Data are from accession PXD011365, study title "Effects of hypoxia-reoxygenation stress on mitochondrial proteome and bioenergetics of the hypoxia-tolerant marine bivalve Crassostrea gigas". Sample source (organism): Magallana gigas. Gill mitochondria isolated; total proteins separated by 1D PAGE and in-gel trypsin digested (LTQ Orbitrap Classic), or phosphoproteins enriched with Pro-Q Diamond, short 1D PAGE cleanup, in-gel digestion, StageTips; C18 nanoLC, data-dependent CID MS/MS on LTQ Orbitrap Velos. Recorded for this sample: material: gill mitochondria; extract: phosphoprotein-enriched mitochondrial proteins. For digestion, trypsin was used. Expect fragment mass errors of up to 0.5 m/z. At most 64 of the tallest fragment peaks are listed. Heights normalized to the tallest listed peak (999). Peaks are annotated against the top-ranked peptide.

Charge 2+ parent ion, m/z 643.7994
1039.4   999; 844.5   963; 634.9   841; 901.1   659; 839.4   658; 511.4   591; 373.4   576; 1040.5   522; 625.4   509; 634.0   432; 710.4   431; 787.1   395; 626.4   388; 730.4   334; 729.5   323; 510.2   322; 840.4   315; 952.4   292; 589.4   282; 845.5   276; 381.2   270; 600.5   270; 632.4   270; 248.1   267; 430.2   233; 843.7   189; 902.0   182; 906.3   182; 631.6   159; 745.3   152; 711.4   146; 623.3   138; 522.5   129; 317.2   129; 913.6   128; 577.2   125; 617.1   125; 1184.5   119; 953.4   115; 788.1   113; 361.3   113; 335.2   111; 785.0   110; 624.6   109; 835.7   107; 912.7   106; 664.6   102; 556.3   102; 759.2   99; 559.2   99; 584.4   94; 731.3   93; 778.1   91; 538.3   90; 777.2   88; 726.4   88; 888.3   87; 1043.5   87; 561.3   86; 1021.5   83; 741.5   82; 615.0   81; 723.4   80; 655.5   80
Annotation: y9 (1039.4), p-H2O(2+) (634.9), y7 (839.4), y9 iso1 (1040.5), y6 (710.4), y4 (510.2), y7 iso1 (840.4), y8 (952.4), y3 (381.2), y10(2+) (600.5), b2 (248.1), b4-H2O (430.2), b8 (906.3), y6 iso1 (711.4), y5 (623.3), b5 (577.2), y8 iso1 (953.4), b3 (335.2), b7-H2O (759.2), b5-H2O (559.2), b7 (777.2), b8-H2O (888.3), y9-H2O (1021.5)
Call: SC(+57.02)SIESLEFSK, probability 99%
Mods: carbamidomethylation on C2; Calculated mass: 1285.5860 Da; Precursor error: -1.4 ppm; Explained intensity: 42%; Cleavages seen: 8 of 10; Residues the ladder does not order: F9-K11